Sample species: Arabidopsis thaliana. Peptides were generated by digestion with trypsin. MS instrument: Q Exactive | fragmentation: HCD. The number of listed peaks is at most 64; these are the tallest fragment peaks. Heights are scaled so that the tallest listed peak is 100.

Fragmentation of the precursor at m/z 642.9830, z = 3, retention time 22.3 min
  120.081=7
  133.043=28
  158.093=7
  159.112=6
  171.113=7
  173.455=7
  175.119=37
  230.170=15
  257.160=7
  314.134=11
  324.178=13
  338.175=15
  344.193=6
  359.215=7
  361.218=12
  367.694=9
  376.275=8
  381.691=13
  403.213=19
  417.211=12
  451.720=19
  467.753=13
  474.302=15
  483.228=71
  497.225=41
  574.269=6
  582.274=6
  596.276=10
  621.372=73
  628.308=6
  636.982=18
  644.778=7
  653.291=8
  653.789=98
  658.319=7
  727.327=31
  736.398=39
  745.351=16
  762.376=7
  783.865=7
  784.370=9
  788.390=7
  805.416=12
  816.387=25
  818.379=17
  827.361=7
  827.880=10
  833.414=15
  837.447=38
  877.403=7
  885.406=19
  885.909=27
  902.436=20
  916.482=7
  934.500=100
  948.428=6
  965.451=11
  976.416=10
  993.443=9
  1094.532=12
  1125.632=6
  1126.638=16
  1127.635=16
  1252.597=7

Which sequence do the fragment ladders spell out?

The 3+ precursor at m/z 642.9830 corresponds to a neutral mass of 1925.927 Da.

For the y series, read from the C-terminus and start from water plus a proton (19.018):
y1 175.119: +156.101 = R
y? 361.218: +186.099 = a gap, perhaps W, or S + V
y? 474.302: +113.084 = L/I
y? 621.372: +147.070 = F
y? 736.398: +115.026 = D
y? 837.447: +101.049 = T
y? 934.500: +97.053 = P
y? 1094.532: +160.032 = C(+57.02)
y? 1252.597: +158.065 = a gap, perhaps A + S, or G + T
End of the y ladder to MH+: 674.34 = a gap (residues unknown)

The b ladder begins at 1.007 (a proton) and is read from the N-terminus:
b? 762.376: +761.369 = a gap (residues unknown)
b? 833.414: +71.038 = A
b? 993.443: +160.029 = C(+57.02)

Joining the ladders at b 762.376 and y 1252.597: 87.03 = S

These singly charged ions give only part of the sequence: [gap 674.34]SAC[Carbamidomethyl]PTDFL[gap 186.099]R. I and L are not distinguished.

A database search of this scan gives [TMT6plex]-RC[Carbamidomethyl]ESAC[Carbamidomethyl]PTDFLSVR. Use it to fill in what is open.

674.34 = [TMT6plex]-RC[Carbamidomethyl]E (calculated 674.337)
186.099 = SV (calculated 186.100)
Peptide mass: 1925.929 Da (calculated).

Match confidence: very strong, 99%
Peak assignments:
175.12: y1
361.22: y3
474.30: y4
621.37: y5
736.40: y6
837.45: y7
934.50: y8
467.75: y8(2+)
1094.53: y9
1252.60: y11
338.18: b3(2+)
762.38: b4
381.69: b4(2+)
833.41: b5
417.21: b5(2+)
993.44: b6
497.23: b6(2+)
596.28: b8(2+)
653.79: b9(2+)
727.33: b10(2+)
783.87: b11(2+)
158.09: y1-17
257.16: y2-17
344.19: y3-17
916.48: y8-18
658.32: b3-17
745.35: b4-17
816.39: b5-17
976.42: b6-17
644.78: b9-18(2+)
818.38: b12-18(2+)
805.42: a5
965.45: a6
636.98: parent-18(3+)
314.13: internal PTD
120.08: imm F
133.04: imm C(cam)
230.17: cleaved tag
784.37: b11(2+) M+1